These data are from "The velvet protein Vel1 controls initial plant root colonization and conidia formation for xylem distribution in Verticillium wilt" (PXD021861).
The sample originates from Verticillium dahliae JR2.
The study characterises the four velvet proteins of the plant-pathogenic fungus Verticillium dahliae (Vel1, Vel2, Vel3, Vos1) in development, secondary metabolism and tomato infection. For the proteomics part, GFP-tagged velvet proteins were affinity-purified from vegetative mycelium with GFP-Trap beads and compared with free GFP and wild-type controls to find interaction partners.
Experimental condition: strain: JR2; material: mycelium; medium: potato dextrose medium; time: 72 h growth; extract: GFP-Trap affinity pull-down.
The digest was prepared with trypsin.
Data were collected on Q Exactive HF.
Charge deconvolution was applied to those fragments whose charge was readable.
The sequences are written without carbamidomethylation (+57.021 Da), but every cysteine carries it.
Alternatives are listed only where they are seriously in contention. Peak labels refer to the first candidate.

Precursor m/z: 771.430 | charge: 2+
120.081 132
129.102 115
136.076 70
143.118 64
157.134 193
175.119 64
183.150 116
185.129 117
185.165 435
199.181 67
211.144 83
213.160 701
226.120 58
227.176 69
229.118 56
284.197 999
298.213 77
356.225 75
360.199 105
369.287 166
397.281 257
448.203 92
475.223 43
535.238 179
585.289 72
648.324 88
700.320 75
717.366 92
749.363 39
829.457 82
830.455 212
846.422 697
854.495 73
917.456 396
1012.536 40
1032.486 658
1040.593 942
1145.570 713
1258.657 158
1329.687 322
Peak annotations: 448.203 = y4, 535.238 = y5, 648.324 = y6, 749.363 = y7, 846.422 = y8, 917.456 = y9, 1032.486 = y10, 1145.570 = y11, 1258.657 = y12, 1329.687 = y13, 213.160 = b2, 284.197 = b3, 397.281 = b4, 129.102 = y1-H2O, 185.165 = a2, 369.287 = a4, 157.134 = internal AI-CO, 185.129 = internal AI, 199.181 = internal IL-CO, 227.176 = internal IL, 229.118 = internal LD, 298.213 = internal AIL, 585.289 = internal PTLSAD
Proposed peptides:
* LVAILDAPTLSADDK (good)
Cleavages seen: 10 of 14
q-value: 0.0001
Observed mass: 1540.845 Da
Order taken from the database: L1-V2, A12-K15